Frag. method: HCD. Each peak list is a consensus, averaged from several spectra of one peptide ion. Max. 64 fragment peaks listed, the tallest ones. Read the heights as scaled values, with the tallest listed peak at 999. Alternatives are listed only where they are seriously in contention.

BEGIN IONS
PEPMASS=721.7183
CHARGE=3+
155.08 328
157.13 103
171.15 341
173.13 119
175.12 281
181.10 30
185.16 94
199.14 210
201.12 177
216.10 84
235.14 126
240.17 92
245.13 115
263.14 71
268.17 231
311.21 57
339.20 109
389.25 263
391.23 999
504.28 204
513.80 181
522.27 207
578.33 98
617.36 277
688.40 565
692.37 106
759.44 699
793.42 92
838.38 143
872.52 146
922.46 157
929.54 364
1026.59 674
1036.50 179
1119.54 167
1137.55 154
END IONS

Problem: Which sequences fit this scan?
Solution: VVLEHNTENTPGLAALDTIR
Conf.: near certain, 99%

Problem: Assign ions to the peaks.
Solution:
* 155.08 = int. PG
* 171.15 = a(2)
* 175.12 = y(1)
* 199.14 = b(2)
* 216.10 = int. NT
* 268.17 = int. PGL
* 339.20 = int. PGLA
* 389.25 = y(3)
* 504.28 = y(4)
* 513.80 = y(10)++
* 578.33 = b(5)
* 617.36 = y(5)
* 688.40 = y(6)
* 692.37 = b(6)
* 759.44 = y(7)
* 793.42 = b(7)
* 872.52 = y(8)
* 922.46 = b(8)
* 929.54 = y(9)
* 1026.59 = y(10)
* 1036.50 = b(9)
* 1119.54 = b(10)-H2O
* 1137.55 = b(10)

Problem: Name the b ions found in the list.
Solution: b2, b5, b6, b7, b8, b9 and b10.

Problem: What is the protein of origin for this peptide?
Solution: Multidrug resistance protein MdtB (mdtB, P76398), residues 762 to 781.

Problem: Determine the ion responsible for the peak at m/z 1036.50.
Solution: mz=1036.50; ion=b(9); description=the first 9 residues (VVLEHNTEN), charge 1+